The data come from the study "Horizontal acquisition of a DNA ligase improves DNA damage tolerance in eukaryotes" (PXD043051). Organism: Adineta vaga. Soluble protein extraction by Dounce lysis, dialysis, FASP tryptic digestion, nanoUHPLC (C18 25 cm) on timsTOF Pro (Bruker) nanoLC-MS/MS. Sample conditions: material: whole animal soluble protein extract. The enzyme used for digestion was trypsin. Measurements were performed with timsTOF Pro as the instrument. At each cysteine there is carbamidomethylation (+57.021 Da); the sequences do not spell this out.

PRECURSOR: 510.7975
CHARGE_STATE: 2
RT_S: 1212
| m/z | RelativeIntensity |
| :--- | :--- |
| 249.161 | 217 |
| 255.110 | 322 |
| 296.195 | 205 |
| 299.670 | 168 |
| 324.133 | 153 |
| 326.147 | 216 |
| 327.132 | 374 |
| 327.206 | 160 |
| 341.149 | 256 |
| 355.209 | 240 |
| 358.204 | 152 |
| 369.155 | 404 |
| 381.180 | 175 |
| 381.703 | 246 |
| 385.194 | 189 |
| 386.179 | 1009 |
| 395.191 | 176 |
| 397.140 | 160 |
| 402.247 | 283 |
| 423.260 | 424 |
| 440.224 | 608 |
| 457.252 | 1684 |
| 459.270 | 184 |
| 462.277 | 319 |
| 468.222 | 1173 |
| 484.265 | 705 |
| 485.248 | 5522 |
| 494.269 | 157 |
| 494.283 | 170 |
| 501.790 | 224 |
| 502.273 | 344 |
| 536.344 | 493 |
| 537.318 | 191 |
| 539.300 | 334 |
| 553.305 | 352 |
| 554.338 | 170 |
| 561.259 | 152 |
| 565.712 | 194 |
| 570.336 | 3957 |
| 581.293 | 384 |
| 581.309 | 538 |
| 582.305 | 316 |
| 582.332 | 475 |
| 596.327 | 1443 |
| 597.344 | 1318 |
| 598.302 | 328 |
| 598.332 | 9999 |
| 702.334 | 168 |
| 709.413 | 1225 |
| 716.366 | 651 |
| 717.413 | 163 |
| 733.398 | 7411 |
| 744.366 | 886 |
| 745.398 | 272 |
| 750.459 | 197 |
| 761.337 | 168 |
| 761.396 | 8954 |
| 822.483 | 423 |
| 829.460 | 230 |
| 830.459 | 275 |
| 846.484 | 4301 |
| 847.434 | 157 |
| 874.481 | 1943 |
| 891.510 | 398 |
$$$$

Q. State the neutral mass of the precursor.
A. Subtract 1.00728 from the m/z and multiply the result by 2: 1019.580 Da.

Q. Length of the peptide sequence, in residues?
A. Its length is 8 residues.

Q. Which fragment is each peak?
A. 423.260 = y3 +YLK, 536.344 = y4 +I, 386.179 = b3 +RDN, 485.248 = b4 +V, 598.332 = b5 +I, 299.670 = b5^2, 761.396 = b6 +Y, 874.481 = b7 +L, 255.110 = b2-NH3, 369.155 = b3-NH3, 468.222 = b4-NH3, 581.309 = b5-NH3, 744.366 = b6-NH3, 457.252 = a4, 570.336 = a5, 733.398 = a6, 846.484 = a7, 501.790 = precursor-H2O^2, 327.206 = internal-NVI

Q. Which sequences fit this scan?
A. RDNVIYLK (very likely, 95%)

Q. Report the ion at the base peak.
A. m/z 598.332 corresponds to b5, i.e. the first 5 residues (RDNVI), charge 1+.

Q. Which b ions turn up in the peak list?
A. b3, b4, b5, b6 and b7.

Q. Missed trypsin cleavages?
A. 1; cleavage was missed after R1.

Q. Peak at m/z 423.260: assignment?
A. Peak m/z 423.260 -> y3: the last 3 residues (YLK), charge 1+.